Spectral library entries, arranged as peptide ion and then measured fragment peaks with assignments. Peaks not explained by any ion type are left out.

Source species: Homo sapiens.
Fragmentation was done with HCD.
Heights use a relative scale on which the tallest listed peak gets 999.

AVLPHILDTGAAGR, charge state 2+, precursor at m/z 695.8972
110.072:286 <imm. H>
112.088:26 <imm. R-NH3>
143.119:380 <a2>
158.093:61 <y1-NH3>
171.114:390 <b2>
175.120:138 <y1>
183.150:29 <int LP-CO>
207.125:210 <int PH-CO>
211.145:16 <int LP>
215.115:38 <y2-NH3>
223.156:229 <int HI-CO>
232.142:29 <y2>
235.120:999 <int PH>
251.151:212 <int HI>
266.188:26 <b3-H2O>
284.198:56 <b3>
286.152:31 <y3-NH3>
303.179:24 <y3>
348.204:228 <int LPH>
364.236:20 <int HIL>
374.217:18 <y4>
381.251:18 <b4>
431.238:63 <y5>
461.289:48 <int LPHI>
479.262:27 <int HILD>
490.315:28 <a5>
505.775:24 <y10(2+)>
518.311:69 <b5>
532.286:595 <y6>
576.317:41 <int PHILD>
603.401:20 <a6>
631.396:18 <b6>
647.314:247 <y7>
742.389:19 <y8-H2O>
760.399:798 <y8>
873.484:656 <y9>
1010.543:185 <y10>
1090.572:26 <y11-NH3>
1107.596:398 <y11>
Confidence: 99%

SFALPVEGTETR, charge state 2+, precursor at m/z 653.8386
120.082:40 <imm. F>
169.134:40 <int PV-CO>
175.120:30 <y1>
197.129:37 <int PV>
207.114:259 <a2>
235.109:457 <b2>
276.168:65 <y2>
306.146:550 <b3>
326.171:14 <int PVE>
391.235:35 <a4>
419.231:15 <b4>
444.726:109 <y8(2+)>
501.271:13 <y9(2+)>
563.281:106 <y5>
692.324:92 <y6>
791.388:46 <y7>
871.423:34 <y8-NH3>
888.445:999 <y8>
1001.533:66 <y9>
1072.571:92 <y10>
Confidence: 99%

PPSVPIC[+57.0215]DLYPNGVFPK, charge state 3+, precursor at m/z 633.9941
120.081:144 <imm. F>
129.102:87 <y1-H2O>
130.086:49 <y1-NH3>
133.043:93 <imm. C(cam)>
136.075:999 <imm. Y>
147.113:125 <y1>
183.149:60 <int PI-CO>
197.128:35 <int VP>
201.123:156 <int DL-CO>
211.144:40 <int PI>
212.103:73 <int PN>
226.154:38 <y2-H2O>
229.117:43 <int DL>
244.165:210 <y2>
269.124:82 <int PNG>
276.064:116 <int C[+57.0215]D>
353.218:53 <a4>
363.202:47 <b4-H2O>
368.192:98 <int PNGV>
379.713:210 <y7(2+)>
381.213:263 <b4>
391.233:164 <y3>
461.248:43 <y8(2+)>
478.268:32 <b5>
486.200:119 <int PIC[+57.0215]D>
515.259:113 <int PNGVF>
547.322:68 <y5>
563.356:37 <a6>
591.349:180 <b6>
661.369:89 <y6>
751.378:40 <b7>
758.418:659 <y7>
866.406:514 <b8>
921.482:98 <y8>
961.479:62 <b9-H2O>
979.490:148 <b9>
Confidence: 99%

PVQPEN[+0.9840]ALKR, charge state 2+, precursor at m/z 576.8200
169.134:419 <a2>
175.119:192 <y1>
197.129:304 <b2>
228.134:35 <int VQ>
286.187:12 <y2-NH3>
297.192:13 <a3>
303.213:16 <y2>
307.176:47 <b3-H2O>
325.187:251 <b3>
342.129:30 <int PEN[+0.9840]>
414.733:61 <y7(2+)>
416.297:35 <y3>
469.757:259 <y8-H2O(2+)>
470.252:283 <y8-NH3(2+)>
487.336:235 <y4>
526.254:15 <int PEN[+0.9840]AL>
602.364:99 <y5>
731.405:56 <y6>
811.428:39 <y7-NH3>
828.458:999 <y7>
938.512:77 <y8-H2O>
939.496:161 <y8-NH3>
956.515:140 <y8>
1055.587:34 <y9>
Confidence: 99%

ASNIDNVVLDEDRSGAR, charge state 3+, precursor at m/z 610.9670
102.055:105 <imm. E>
131.081:155 <a2>
141.066:256 <b2-H2O>
158.092:723 <y1-NH3>
159.076:127 <b2>
175.119:299 <y1>
255.109:91 <b3-H2O>
273.119:185 <b3>
273.658:87 <y5(2+)>
395.693:211 <y7(2+)>
509.748:153 <y9(2+)>
546.307:95 <y5>
559.285:412 <y10(2+)>
608.817:177 <y11(2+)>
665.838:467 <y12(2+)>
714.841:102 <y13-NH3(2+)>
723.351:999 <y13(2+)>
779.893:313 <y14(2+)>
836.917:209 <y15(2+)>
Confidence: 99%